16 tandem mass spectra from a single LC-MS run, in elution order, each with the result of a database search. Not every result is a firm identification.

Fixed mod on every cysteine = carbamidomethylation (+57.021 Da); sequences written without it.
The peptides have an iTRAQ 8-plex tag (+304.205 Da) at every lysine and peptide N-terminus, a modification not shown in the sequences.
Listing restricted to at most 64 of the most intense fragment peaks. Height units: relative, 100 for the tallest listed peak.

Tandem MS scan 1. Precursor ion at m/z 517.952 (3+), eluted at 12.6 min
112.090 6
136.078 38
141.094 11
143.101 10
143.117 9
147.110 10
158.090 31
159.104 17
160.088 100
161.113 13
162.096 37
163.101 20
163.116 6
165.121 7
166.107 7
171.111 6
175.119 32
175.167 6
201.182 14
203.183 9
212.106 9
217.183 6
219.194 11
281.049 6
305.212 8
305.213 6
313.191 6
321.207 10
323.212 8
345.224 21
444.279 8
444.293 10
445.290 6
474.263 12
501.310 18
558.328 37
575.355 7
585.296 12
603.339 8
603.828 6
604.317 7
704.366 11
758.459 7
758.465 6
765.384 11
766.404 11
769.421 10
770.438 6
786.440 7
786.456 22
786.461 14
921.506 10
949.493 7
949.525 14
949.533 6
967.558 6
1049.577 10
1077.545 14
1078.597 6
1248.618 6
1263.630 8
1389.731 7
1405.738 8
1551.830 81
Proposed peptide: none found

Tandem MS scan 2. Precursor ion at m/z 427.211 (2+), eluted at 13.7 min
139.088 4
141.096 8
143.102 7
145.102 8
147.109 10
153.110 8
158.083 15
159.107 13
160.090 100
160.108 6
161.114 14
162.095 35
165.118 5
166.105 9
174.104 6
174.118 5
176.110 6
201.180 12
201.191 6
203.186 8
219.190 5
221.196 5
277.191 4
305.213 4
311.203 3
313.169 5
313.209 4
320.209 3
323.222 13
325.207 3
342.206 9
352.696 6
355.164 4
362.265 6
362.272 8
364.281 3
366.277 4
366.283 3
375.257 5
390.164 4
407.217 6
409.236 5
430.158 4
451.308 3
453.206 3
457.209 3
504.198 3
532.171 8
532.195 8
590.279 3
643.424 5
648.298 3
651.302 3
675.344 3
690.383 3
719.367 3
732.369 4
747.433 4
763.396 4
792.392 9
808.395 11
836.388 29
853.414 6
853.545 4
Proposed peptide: not identified

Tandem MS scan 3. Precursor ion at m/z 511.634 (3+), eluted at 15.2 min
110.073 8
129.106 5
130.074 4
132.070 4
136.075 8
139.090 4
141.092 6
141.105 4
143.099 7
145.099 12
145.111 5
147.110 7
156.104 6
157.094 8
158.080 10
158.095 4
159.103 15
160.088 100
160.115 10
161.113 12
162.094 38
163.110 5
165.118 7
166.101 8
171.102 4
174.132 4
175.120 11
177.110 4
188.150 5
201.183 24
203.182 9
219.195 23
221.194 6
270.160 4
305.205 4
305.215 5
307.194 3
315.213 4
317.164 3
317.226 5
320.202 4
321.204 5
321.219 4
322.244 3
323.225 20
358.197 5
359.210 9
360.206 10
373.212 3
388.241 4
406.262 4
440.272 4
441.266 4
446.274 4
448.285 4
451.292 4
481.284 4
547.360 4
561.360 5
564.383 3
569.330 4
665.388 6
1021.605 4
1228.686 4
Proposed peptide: none found

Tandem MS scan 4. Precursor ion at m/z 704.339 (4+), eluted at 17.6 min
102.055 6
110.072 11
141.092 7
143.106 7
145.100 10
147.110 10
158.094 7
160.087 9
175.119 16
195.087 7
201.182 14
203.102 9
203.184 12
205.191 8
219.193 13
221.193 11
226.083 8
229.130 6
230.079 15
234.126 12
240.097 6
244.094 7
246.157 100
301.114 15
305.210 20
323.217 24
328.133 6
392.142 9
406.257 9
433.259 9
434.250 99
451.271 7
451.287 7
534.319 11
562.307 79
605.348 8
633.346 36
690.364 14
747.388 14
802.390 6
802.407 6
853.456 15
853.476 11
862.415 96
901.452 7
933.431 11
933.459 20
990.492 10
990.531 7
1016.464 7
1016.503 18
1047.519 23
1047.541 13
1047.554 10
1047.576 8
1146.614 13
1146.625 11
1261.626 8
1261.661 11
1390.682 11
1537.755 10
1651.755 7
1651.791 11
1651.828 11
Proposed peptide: unknown

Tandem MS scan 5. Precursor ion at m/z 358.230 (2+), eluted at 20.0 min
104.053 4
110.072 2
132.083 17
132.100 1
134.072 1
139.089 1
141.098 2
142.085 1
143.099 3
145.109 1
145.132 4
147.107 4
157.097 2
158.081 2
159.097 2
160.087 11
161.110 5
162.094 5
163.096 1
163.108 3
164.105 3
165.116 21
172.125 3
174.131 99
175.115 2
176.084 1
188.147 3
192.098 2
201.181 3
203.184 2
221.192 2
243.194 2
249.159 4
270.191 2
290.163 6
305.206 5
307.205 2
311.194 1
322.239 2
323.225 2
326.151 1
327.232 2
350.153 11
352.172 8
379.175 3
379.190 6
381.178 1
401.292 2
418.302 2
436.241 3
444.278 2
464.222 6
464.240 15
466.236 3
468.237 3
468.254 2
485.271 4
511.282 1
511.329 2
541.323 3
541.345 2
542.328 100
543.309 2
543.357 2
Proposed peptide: unidentified

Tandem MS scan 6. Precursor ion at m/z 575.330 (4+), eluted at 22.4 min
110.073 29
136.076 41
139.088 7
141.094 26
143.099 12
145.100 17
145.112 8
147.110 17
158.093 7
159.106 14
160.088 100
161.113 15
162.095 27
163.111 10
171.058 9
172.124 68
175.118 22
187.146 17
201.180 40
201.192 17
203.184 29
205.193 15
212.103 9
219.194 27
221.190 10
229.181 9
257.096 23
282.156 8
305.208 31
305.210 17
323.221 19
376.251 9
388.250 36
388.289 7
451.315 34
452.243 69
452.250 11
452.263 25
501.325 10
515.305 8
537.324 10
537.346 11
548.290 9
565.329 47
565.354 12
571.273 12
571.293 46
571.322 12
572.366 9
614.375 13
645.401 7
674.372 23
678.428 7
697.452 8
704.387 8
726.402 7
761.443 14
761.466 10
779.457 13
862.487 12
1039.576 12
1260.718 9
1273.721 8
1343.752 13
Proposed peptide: unassigned

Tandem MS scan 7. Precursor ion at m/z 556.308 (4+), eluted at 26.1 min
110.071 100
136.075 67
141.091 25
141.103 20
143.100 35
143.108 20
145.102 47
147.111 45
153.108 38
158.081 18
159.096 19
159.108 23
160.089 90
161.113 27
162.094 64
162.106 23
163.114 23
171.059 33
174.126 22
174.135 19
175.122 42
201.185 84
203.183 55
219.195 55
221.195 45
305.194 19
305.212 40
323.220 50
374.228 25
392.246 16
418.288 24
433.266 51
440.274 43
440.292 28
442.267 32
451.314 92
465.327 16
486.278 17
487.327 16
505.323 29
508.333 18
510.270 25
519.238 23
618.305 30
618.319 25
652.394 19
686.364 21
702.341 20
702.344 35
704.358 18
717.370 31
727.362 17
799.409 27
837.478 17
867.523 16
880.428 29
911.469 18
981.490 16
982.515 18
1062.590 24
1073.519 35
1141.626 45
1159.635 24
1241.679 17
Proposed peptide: none found

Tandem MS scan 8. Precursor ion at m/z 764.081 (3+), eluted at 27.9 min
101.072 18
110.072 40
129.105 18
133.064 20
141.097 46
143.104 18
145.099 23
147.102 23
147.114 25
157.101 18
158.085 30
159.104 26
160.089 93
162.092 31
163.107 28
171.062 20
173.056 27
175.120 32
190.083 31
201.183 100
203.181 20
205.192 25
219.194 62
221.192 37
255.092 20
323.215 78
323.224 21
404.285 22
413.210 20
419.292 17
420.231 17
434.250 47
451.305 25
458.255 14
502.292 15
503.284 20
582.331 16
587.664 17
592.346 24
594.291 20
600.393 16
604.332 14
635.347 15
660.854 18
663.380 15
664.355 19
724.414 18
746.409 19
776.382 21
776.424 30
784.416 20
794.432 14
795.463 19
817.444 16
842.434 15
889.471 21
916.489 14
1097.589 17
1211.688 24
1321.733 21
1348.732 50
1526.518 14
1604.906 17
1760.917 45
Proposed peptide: no peptide assigned

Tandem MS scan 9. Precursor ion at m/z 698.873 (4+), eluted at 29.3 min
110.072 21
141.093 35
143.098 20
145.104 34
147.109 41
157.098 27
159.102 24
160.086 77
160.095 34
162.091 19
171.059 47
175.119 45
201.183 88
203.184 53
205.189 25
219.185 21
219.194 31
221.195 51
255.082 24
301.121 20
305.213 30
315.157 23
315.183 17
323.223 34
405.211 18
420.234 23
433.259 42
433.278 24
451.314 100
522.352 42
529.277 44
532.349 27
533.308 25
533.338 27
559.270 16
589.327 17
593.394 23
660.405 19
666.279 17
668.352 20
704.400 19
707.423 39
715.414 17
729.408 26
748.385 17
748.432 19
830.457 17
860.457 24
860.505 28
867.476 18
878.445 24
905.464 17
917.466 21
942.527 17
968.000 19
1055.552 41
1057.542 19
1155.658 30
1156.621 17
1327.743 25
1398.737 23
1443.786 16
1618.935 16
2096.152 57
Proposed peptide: none found

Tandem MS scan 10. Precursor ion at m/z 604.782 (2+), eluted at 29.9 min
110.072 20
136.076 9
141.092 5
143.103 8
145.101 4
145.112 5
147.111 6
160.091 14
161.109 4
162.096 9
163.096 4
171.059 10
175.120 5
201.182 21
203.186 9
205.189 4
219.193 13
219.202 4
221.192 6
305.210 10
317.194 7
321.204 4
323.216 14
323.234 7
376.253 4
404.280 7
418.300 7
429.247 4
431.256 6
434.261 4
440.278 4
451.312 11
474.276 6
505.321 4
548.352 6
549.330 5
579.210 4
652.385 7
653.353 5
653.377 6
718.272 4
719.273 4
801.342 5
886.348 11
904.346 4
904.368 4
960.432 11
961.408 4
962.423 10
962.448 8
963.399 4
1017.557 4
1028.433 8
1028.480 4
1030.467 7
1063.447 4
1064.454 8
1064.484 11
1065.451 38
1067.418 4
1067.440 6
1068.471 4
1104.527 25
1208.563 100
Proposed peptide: not identified

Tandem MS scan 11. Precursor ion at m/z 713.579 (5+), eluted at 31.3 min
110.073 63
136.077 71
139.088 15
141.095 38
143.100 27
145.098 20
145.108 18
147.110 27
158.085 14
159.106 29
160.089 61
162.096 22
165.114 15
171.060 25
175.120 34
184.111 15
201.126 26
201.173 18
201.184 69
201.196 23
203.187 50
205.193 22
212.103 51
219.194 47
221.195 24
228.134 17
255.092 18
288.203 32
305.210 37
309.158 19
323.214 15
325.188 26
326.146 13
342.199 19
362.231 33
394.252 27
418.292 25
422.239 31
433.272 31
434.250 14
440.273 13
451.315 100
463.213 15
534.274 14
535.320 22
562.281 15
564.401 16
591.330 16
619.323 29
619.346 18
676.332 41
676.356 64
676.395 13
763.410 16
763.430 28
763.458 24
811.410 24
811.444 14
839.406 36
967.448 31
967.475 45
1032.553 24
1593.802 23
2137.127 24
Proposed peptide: GAGEGYQPPNIILDIQPGGNHVIEDSHK (confidence 90%)
Elemental formula: C143[13C]14H247N43[15N]2O49 | Calculated mass: 3562.8630 Da | Cleavages seen: 9 of 27
Marked peaks:
| m/z | ion |
|---|---|
| 451.315 | y1 |
| 1032.553 | y6 |
| 1593.802 | y12 |
| 362.231 | b1 |
| 433.272 | b2 |
| 619.346 | b4 |
| 676.356 | b5 |
| 839.406 | b6 |
| 967.475 | b7 |
| 212.103 | PGG internal |
| 325.188 | PNI internal |
| 326.146 | PGGN internal |
| 342.199 | ILD internal |
| 422.239 | PPNI internal |
| 535.320 | PPNII internal |
| 110.073 | Imm-H |
| 136.077 | Imm-Y |
| 305.210 | cleaved tag |

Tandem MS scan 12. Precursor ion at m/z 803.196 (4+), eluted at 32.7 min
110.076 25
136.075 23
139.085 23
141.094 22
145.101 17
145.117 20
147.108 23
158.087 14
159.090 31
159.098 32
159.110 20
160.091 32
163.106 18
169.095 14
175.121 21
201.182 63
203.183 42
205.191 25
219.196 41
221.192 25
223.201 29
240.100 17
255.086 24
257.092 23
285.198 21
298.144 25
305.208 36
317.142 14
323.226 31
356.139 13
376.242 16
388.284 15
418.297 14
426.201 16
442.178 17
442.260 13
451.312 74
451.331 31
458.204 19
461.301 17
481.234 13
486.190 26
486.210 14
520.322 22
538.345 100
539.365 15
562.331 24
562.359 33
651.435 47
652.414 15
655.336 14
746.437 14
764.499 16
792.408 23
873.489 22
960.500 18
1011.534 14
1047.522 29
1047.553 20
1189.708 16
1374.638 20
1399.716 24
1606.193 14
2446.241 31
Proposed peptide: no reliable match

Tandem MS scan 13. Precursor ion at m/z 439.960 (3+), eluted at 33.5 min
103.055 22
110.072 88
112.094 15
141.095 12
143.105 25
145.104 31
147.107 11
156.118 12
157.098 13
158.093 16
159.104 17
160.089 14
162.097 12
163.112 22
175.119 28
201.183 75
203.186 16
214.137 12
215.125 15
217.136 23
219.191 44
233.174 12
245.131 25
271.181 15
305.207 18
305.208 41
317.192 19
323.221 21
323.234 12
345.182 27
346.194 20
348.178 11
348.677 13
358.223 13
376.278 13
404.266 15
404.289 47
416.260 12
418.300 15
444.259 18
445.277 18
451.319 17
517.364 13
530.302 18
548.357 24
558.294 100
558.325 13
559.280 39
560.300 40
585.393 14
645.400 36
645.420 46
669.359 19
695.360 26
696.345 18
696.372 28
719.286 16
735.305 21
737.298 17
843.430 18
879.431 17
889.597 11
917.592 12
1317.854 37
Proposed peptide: VLRPFLLR (confidence 90%)
Elemental formula: C56[13C]7H108N17[15N]O12 | Calculated mass: 1316.8599 Da | Cleavages seen: 6 of 7
Marked peaks:
| m/z | ion |
|---|---|
| 175.119 | y1 |
| 548.357 | y4 |
| 645.400 | y5 |
| 404.289 | b1 |
| 517.364 | b2 |
| 917.592 | b5 |
| 158.093 | y1-17 |
| 271.181 | y2-17 |
| 889.597 | a5 |

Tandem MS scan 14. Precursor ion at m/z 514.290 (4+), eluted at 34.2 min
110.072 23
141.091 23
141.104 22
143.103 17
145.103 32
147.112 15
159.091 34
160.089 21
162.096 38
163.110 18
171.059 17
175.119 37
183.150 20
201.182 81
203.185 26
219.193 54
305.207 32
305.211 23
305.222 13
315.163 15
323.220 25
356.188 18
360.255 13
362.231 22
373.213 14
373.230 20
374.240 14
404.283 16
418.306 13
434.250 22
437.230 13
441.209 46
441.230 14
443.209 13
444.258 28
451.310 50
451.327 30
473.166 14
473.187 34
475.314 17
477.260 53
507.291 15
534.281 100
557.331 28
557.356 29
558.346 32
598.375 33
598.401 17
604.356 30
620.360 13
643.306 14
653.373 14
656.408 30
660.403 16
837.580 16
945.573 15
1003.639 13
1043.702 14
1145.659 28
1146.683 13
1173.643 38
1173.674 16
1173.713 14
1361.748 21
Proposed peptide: not identified

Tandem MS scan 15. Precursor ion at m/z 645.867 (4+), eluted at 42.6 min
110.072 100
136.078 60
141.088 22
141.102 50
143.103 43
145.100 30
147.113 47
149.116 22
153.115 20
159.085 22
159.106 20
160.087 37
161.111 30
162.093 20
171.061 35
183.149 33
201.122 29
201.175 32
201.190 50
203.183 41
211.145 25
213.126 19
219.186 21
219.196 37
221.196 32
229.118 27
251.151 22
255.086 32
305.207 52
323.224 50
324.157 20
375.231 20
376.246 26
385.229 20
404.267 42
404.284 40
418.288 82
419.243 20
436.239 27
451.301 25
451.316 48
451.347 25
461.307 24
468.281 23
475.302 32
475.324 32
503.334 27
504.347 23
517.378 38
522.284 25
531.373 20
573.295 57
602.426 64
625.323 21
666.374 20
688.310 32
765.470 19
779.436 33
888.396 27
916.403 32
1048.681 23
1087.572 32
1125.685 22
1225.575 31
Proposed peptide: no confident match

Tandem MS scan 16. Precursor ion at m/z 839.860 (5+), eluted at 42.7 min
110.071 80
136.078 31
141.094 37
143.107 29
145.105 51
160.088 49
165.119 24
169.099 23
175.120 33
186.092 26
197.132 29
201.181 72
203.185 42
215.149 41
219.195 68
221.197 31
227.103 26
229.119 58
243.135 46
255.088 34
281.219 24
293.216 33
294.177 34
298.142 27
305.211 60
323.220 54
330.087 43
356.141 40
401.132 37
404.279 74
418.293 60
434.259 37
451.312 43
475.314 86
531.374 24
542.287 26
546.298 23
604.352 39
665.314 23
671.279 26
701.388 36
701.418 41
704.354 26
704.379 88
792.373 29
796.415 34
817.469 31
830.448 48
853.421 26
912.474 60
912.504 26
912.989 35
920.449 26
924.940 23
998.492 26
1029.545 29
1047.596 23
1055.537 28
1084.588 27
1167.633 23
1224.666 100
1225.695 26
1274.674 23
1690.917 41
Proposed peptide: EDDQKPLTSSNPVLELELAEEKLPMTLSR (confidence 90%)
Elemental formula: C162[13C]21H308N45[15N]3O60S | Calculated mass: 4194.2862 Da | Cleavages seen: 7 of 28
Marked peaks:
| m/z | ion |
|---|---|
| 175.120 | y1 |
| 704.379 | y6 |
| 817.469 | y7 |
| 434.259 | b1 |
| 792.373 | b4 |
| 1224.666 | b5 |
| 912.474 | b11(2+) |

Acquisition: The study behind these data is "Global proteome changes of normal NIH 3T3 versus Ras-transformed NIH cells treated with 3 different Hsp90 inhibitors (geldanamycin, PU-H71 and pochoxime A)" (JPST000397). The origin of the sample is Mus musculus. Sample conditions: material: cultured fibroblast cells; time: 24 h treatment; medium: DMEM with 10% fetal bovine serum; mixed in run: normal NIH-3T3 and Ras-transformed NIH-3T3 cells treated with vehicle (DMSO), geldanamycin, PU-H71 or pochoxime A. Digestion enzyme: trypsin. Run on TripleTOF 5600.